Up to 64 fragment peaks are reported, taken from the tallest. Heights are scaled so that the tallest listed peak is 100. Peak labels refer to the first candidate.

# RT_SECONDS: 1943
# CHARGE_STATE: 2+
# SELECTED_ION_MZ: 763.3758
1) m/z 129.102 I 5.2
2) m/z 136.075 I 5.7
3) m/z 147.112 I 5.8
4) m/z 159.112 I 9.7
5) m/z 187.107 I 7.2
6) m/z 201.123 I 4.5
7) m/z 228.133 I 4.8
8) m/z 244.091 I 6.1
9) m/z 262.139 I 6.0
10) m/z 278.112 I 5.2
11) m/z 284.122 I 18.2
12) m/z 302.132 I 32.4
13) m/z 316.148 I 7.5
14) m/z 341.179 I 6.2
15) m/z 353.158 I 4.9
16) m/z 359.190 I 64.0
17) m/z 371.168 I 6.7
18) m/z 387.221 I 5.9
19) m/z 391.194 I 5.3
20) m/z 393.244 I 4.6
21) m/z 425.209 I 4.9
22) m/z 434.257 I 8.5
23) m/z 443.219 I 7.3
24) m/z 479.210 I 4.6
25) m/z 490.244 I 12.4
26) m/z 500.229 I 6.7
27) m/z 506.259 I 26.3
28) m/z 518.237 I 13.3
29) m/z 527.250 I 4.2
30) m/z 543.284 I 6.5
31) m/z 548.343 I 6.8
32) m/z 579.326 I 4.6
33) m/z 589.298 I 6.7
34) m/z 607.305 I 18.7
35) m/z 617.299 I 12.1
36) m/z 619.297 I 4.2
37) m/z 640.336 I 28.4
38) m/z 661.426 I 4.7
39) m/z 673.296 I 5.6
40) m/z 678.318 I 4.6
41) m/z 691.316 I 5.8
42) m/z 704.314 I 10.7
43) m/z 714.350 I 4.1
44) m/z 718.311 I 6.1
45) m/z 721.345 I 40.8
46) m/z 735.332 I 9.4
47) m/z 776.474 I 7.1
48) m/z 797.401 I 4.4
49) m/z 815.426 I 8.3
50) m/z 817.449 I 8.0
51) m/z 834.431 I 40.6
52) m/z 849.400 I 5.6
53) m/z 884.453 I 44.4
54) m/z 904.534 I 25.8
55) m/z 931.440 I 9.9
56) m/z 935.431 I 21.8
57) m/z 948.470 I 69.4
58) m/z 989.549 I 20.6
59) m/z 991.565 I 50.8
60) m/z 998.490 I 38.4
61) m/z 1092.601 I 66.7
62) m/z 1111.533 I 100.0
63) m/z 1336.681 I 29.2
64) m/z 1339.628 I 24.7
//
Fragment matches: 147.11 is y1 +K | 262.14 is y2 +D | 359.19 is y3 +P | 506.26 is y4 +F | 607.31 is y5 +T | 721.35 is y6 +N | 834.43 is y7 +L | 948.47 is y8 +N | 1111.53 is y9 +Y | 187.11 is b2 +VS | 302.13 is b3 +D | 129.10 is y1-H2O | 341.18 is y3-H2O | 589.30 is y5-H2O | 704.31 is y6-NH3 | 931.44 is y8-NH3 | 284.12 is b3-H2O | 159.11 is a2 | 228.13 is NL internal | 278.11 is YN internal | 316.15 is SDL internal | 391.19 is LYN internal | 443.22 is NLNT internal | 479.21 is SDLY internal | 136.08 is imm(Y)
Match: VSDLYNLNTFPDK - 99%
Modifications: none
Error: -5.9 ppm
Intensity explained: 49%
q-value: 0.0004
From protein: Adenylosuccinate synthetase (PPAR00522_LOCUS1097, A0A7S0UPU2)
Protein positions: 199-211
Neutral mass: 1524.737 Da
Stretches of unproven order: V1-S2

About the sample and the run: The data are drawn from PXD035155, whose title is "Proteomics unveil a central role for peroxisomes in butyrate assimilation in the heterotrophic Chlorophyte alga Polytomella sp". The origin of the sample is Polytomella sp. SAG 198.80. Experimental condition: strain: SAG 198.80; material: cells; medium: HAP medium with acetate (1 gC/L); time: exponential growth phase. Proteolytic enzyme: trypsin. Data acquired on Q Exactive HF.